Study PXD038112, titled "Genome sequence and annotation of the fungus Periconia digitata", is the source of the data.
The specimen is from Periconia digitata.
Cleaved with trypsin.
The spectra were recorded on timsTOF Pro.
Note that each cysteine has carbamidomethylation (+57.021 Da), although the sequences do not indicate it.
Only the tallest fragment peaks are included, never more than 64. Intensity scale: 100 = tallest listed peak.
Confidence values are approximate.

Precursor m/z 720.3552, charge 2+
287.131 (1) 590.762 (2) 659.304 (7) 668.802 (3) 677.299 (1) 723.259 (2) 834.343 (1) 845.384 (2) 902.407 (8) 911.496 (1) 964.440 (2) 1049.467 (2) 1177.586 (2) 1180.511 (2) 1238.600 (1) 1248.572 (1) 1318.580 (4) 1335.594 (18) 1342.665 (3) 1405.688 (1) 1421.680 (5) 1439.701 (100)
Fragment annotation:
ion	m/z
b11++	590.76
b8-NH3	834.34
y8	911.50
b9	964.44
b11	1180.51
y11-NH3	1238.60
y12	1342.67
precursor	1439.70
Peptide candidates:
* PSENTHNAITDLK, probability 0.90
Calculated mass: 1438.7052 Da | Error: -6.5 ppm | Intensity explained: 66% | Bonds covered: 4 of 12 | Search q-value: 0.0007 | From protein: Uncharacterized protein (PDIGIT_LOCUS6793, A0A9W4UDJ6) | Position in protein: 2-14 | Protein's organism: Periconia digitata | Measured neutral mass: 1438.696 Da